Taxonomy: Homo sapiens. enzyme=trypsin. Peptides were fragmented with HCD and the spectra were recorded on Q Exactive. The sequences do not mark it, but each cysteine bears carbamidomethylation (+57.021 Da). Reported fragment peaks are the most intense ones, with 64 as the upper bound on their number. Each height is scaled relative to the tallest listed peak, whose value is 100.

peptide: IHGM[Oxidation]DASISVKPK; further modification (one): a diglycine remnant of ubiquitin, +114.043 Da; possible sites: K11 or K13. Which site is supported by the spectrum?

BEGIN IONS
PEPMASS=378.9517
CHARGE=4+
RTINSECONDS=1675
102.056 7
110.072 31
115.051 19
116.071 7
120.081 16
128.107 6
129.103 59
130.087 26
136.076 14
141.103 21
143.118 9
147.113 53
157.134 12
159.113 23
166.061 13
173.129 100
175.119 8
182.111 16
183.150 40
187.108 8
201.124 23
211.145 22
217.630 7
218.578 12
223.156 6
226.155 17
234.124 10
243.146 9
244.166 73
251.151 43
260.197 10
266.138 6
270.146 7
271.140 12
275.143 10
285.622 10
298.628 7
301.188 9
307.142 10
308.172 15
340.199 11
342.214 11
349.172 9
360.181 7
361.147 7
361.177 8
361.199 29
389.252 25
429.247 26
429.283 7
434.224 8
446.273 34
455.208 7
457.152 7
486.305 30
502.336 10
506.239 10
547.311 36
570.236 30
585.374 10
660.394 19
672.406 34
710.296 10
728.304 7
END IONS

The peptide is IHGM[Oxidation]DASISVK[GG]PK; the site is K11. What is seen for y1 at 147.113 and y2 at 244.166 fits K11 and does not fit K13.

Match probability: 99%
Fragment assignments: 110.072 Imm-H; 129.103 y1-H2O; 130.087 y1-NH3; 147.113 y1; 223.156 a2; 226.155 y2-H2O; 244.166 y2; 251.151 b2; 285.622 b5^2; 308.172 b3; 429.247 int(SVK[GG]); 455.208 b4; 457.152 int(HGM[Oxidation]D); 486.305 y3; 506.239 b5-CH4SO; 570.236 b5; 585.374 y4; 672.406 y5; 710.296 b7-H2O; 728.304 b7